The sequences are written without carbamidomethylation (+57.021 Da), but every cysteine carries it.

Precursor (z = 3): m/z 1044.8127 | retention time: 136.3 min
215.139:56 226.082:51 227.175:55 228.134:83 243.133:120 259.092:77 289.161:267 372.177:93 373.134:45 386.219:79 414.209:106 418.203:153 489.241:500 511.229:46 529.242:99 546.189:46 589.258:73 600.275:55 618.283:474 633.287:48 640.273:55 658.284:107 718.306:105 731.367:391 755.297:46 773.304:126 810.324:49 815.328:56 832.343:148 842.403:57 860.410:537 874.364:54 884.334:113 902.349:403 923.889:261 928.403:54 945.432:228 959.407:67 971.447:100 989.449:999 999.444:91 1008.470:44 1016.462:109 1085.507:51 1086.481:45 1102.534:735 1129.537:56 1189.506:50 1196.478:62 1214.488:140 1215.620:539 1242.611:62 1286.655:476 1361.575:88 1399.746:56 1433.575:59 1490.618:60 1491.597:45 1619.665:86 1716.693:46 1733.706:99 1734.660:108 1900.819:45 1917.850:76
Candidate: GGLWDEDEPSQFEENLALLEEIEAENR
Confidence in the match: high, 99%
PTMs: none
Monoisotopic mass: 3131.4207 Da
Error: -1.4 ppm
Matched intensity: 81%
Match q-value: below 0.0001
Order taken from the database: G1-L3, P9-Q11, N26-R27
Annotated peaks: int LE-28 215.139 | int LL 227.175 | b3 228.134 | int LE 243.133 | int EE 259.092 | y2 289.161 | int LEE 372.177 | int EEN 373.134 | a4 386.219 | b4 414.209 | y3 418.203 | y4 489.241 | b5-18 511.229 | b5 529.242 | int PSQFE 589.258 | y5-18 600.275 | y5 618.283 | b6-18 640.273 | b6 658.284 | int PSQFEE 718.306 | y6 731.367 | b7-18 755.297 | b7 773.304 | y7-18 842.403 | y7 860.410 | b8-18 884.334 | b8 902.349 | y8-18 971.447 | y8 989.449 | y9-17 1085.507 | y9 1102.534 | b11-18 1196.478 | b11 1214.488 | y10 1215.620 | y11 1286.655 | b12 1361.575 | y12 1399.746 | b13 1490.618 | b14 1619.665 | b15-17 1716.693 | b15 1733.706 | b17-17 1900.819

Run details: Sampled organism(s): Cricetulus griseus. Sample details: strain: CHO-K1 (monoclonal antibody producing); material: cells; medium: SFM-II; treatment: 37 °C (no shift). The proteins had been digested by trypsin. Fragmentation: HCD; instrument: Orbitrap Eclipse.